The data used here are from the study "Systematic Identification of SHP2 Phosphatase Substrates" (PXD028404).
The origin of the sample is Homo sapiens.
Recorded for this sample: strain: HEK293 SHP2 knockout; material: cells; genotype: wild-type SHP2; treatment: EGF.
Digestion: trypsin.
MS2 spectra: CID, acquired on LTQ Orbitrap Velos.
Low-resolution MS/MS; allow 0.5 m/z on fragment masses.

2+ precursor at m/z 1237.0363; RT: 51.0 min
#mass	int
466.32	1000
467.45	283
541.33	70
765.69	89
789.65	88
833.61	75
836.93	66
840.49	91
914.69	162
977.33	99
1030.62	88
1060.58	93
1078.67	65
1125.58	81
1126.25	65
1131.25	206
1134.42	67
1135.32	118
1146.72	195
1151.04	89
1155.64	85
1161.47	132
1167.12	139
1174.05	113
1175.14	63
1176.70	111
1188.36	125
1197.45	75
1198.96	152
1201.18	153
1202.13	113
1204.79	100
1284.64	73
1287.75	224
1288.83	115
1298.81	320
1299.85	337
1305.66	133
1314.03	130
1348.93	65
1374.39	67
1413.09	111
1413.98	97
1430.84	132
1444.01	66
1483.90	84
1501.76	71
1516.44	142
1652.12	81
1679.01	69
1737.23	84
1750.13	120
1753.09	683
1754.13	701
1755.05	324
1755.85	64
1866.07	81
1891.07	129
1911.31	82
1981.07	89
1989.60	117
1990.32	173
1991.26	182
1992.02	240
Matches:
* EEGYELPY(+79.97)NPATDDYAVPPPR | 75%
* EEGY(+79.97)ELPYNPATDDYAVPPPR | 10%
The peaks do not settle the modification site.
Protein match: Docking protein 1 (DOK1, Q99704); Protein positions: 395-415; Protein's organism: Homo sapiens
Assignments for the leading candidate: 466.32 [y(4)], 467.45 [y(4) M+1], 914.69 [y(8)], 1298.81 [y(12)], 1753.09 [y(15)], 1754.13 [y(15) M+1], 1866.07 [y(16)]